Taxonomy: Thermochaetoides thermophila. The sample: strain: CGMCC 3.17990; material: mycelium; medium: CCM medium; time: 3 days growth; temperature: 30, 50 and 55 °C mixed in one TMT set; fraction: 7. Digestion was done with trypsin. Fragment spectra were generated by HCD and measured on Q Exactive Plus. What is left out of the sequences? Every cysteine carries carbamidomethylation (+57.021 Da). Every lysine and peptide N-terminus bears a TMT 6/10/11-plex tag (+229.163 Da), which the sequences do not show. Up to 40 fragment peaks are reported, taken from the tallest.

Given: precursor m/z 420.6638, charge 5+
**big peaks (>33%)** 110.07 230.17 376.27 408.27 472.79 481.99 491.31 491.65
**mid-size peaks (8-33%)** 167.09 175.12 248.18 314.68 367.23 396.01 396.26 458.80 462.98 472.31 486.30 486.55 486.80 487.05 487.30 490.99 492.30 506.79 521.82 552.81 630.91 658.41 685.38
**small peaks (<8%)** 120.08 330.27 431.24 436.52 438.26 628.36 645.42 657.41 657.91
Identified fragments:
y1+ +K 376.27
y3+ +HD 628.36
y3++ 314.68
y4+ +G 685.38
y5++ +K 521.82
b3++ +LKD 408.27
b4++ +E 472.79
b6+++ +LK 472.31
internal ELKG 657.41
Imm-H 110.07
whole tag 230.17
Candidates, best first:
1. LKDELKGHDK, high
Mods: only the fixed ones
Formula: C83[13C]16H167N19[15N]4O25
Calculated monoisotopic mass: 2098.2922 Da
Protein: Actin-related protein 2/3 complex subunit (CTHT_0054040, G0SBL8)
Observed mass: 2098.283 Da
Order taken from the database: L1-D3, H8-D9